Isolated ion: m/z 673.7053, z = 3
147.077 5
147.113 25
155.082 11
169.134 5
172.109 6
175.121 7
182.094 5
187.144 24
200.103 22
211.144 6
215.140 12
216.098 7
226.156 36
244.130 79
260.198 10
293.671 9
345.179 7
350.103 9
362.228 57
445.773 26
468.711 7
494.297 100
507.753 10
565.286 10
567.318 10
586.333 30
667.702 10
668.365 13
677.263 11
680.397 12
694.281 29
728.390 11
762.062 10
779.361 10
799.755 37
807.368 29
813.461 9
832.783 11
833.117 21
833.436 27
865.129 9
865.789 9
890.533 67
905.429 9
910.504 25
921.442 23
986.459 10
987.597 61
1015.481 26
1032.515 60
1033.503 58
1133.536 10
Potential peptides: {"QASQQELPKPPILSGYLK with a sodium ion in place of a proton (+21.982 Da) (unlocalised)": 0.90}
From protein: PH domain-containing protein DDB_G0275795 (DDB_G0275795, Q1ZXL0)
Taxon: Dictyostelium discoideum
Measured neutral mass: 2018.094 Da
Identified fragments:
| m/z | ion |
|---|---|
| 147.113 | y1 |
| 260.198 | y2 |
| 567.318 | y5 |
| 680.397 | y6 |
| 890.533 | y8 |
| 445.773 | y8^2 |
| 987.597 | y9 |
| 494.297 | y9^2 |
| 910.504 | y16^2 |
| 200.103 | b2 |
| 694.281 | b6 |
| 807.368 | b7 |
| 1032.515 | b9 |
| 565.286 | b10^2 |
| 182.094 | b2-H2O |
| 1015.481 | b9-NH3 |
| 507.753 | b9-H2O^2 |
| 172.109 | a2 |
| 667.702 | precursor-H2O^3 |
| 211.144 | LP internal |
| 216.098 | SQ internal |
| 226.156 | PK internal |

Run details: The specimen is from Dictyostelium discoideum. Cleavage enzyme: trypsin. The spectra come from Q Exactive, and fragmentation was by HCD.